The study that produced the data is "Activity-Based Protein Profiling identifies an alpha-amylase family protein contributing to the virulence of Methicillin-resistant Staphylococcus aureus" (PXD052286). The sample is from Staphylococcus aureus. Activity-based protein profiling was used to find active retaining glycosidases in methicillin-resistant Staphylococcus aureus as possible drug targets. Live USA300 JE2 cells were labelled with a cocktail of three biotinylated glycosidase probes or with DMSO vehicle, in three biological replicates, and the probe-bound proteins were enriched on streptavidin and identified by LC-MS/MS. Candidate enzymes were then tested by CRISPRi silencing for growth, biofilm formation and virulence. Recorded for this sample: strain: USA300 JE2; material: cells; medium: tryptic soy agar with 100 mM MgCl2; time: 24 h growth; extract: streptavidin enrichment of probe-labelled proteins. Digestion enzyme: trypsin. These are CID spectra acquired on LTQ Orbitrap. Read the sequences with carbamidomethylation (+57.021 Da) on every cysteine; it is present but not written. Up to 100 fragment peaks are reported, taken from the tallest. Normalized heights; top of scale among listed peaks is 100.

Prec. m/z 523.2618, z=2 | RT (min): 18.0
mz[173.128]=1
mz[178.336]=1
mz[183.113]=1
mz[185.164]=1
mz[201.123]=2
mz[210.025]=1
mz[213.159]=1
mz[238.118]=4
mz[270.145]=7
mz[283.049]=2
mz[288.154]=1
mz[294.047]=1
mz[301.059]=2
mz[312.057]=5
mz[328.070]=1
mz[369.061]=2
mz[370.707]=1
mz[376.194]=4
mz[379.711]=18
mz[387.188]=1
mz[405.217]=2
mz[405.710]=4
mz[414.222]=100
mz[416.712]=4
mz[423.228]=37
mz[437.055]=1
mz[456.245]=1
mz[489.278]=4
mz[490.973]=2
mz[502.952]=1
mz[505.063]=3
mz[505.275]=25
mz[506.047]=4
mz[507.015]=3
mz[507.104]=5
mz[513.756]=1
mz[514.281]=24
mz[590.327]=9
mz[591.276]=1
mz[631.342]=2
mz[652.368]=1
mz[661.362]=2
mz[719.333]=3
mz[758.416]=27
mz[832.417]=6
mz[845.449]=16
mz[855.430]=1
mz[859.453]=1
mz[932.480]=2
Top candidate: ADDIQNEIK - 0.90
Modified residues: none; Elemental formula: C43H72N12O18; Calculated monoisotopic mass: 1044.5088 Da; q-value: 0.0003; From protein: ATP-dependent Clp protease ATP-binding subunit ClpL (clpL, Q99R88); Taxon: Staphylococcus aureus; Precursor neutral mass: 1044.509 Da
Peak assignments:
y5	631.342
y7	859.453